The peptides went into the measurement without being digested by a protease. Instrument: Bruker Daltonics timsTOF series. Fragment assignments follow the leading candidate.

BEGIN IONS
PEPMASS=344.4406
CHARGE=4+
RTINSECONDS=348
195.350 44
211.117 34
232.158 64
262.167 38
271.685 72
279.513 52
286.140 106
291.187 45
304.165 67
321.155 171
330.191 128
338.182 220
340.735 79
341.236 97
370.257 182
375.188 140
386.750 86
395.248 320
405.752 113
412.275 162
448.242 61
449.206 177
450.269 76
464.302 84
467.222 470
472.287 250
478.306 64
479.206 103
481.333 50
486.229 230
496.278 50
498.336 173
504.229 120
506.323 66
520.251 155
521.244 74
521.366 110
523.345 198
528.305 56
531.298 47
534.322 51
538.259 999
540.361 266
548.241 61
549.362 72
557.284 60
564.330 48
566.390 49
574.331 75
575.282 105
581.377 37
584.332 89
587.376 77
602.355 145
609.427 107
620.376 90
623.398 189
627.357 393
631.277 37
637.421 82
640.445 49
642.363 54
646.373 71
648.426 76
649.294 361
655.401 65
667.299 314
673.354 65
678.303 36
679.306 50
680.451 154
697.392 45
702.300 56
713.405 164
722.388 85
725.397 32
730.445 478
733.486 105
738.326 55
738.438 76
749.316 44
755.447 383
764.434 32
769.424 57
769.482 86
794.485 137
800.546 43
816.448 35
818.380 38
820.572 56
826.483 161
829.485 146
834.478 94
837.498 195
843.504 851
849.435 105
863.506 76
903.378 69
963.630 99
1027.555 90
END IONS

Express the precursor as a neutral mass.
1373.733 Da = 4 × (m/z − 1.00728).

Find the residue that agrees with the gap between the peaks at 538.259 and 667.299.
For a gap of 129.040, the match is glutamate (E), with residue mass 129.043.

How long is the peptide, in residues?
11 residues long.

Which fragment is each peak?
338.182 y2 +RY | 467.222 y3 +E | 538.259 y4 +A | 667.299 y5 +E | 412.275 b3 +RVR | 637.421 b5 +KP | 837.498 b7 +AE | 321.155 y2-NH3 | 449.206 y3-H2O | 520.251 y4-H2O | 649.294 y5-H2O | 395.248 b3-NH3 | 523.345 b4-NH3 | 609.427 a5 | 486.229 int. EAER

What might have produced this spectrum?
RVRKPAEAERY
Reliability: confident, 99%
Other candidates: none

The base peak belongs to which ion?
m/z 538.259 is assigned as y4, that is, the last 4 residues (AERY), charge 1+.

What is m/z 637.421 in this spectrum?
Peak at m/z 637.421, assigned b5: the first 5 residues (RVRKP), charge 1+.

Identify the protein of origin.
Flotillin-1 (FLOT1, O75955), residues 282 to 292.